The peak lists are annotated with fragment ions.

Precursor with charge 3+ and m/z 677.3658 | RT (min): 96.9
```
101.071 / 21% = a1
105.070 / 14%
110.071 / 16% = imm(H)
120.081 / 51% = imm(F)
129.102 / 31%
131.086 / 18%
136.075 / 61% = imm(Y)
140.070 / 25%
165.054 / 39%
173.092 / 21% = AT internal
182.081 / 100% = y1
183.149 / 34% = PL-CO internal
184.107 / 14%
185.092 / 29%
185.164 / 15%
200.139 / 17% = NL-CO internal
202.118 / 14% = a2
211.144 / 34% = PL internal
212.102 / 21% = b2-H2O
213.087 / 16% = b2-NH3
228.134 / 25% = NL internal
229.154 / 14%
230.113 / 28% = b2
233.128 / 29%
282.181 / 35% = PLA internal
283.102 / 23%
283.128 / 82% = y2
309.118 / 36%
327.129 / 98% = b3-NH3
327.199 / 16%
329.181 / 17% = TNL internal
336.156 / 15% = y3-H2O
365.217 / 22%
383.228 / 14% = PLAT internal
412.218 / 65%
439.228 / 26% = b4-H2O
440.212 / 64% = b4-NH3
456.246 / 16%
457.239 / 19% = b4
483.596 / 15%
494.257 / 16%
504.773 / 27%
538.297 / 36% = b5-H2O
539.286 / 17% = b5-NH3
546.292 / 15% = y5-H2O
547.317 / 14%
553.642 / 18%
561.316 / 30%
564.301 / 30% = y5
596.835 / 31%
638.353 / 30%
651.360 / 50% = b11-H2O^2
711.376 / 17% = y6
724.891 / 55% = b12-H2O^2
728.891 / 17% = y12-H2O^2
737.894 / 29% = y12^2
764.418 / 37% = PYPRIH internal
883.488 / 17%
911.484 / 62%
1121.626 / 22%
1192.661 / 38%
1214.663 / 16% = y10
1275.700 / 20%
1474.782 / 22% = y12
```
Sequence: QTNLVPYPRIHFPLATY, 0.99
Calculated mass: 2029.0785 Da
Error: -1.5 ppm
Bonds covered: 8 of 16
Precursor neutral mass: 2029.076 Da

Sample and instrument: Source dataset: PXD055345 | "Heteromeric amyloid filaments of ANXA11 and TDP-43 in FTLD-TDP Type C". The sample was taken from Homo sapiens. Conditions of this sample: material: prefrontal cortex, sarkosyl-insoluble filament extract; clinical group: FTLD-TDP type C; extract: sarkosyl-insoluble, chymotrypsin digest; fraction: 5. Digestion of the proteins employed chymotrypsin. For these measurements the instrument was Q Exactive Plus and fragmentation was done by HCD.